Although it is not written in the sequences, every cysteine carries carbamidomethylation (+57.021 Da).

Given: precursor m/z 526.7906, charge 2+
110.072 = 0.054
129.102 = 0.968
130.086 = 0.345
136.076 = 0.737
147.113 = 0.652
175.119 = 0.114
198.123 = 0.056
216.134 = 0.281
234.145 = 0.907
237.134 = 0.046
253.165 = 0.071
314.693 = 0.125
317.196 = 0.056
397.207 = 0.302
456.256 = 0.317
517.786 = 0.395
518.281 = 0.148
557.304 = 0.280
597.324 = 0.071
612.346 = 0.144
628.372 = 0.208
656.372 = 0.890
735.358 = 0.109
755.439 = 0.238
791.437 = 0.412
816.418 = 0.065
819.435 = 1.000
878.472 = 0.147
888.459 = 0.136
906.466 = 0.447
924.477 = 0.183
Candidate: LRADTVYSK (0.99)
PTMs: none; Formula: C46H77N13O15; Intensity explained: 88%; Protein: Uncharacterized protein (BN1205_074620, A0A0F7V2T4); Position in protein: 142-150; Protein's organism: Toxoplasma gondii; Neutral mass: 1051.567 Da
Peak identities:
110.072 = 0.054 "unassigned"
129.102 = 0.968 "y1-H2O"
130.086 = 0.345 "y1-NH3"
136.076 = 0.737 "imm(Y)"
147.113 = 0.652 "y1"
175.119 = 0.114 "unassigned"
198.123 = 0.056 "unassigned"
216.134 = 0.281 "y2-H2O"
234.145 = 0.907 "y2"
237.134 = 0.046 "unassigned"
253.165 = 0.071 "b2-NH3"
314.693 = 0.125 "unassigned"
317.196 = 0.056 "unassigned"
397.207 = 0.302 "y3"
456.256 = 0.317 "b4"
517.786 = 0.395 "prec-H2O(2+)"
518.281 = 0.148 "prec-NH3(2+)"
557.304 = 0.280 "b5"
597.324 = 0.071 "y5"
612.346 = 0.144 "unassigned"
628.372 = 0.208 "a6"
656.372 = 0.890 "b6"
735.358 = 0.109 "unassigned"
755.439 = 0.238 "unassigned"
791.437 = 0.412 "a7"
816.418 = 0.065 "unassigned"
819.435 = 1.000 "b7"
878.472 = 0.147 "a8"
888.459 = 0.136 "b8-H2O"
906.466 = 0.447 "b8"
924.477 = 0.183 "unassigned"

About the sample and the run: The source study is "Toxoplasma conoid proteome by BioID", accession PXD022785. Organism: Toxoplasma gondii RH. The sample: strain: RH Δku80 TATi; material: tachyzoites; treatment: biotin; dose: 150 µM; time: 24 h; medium: ED1 medium in human foreskin fibroblasts; extract: streptavidin pulldown. The peptides result from digestion with trypsin. Instrument used: Q Exactive.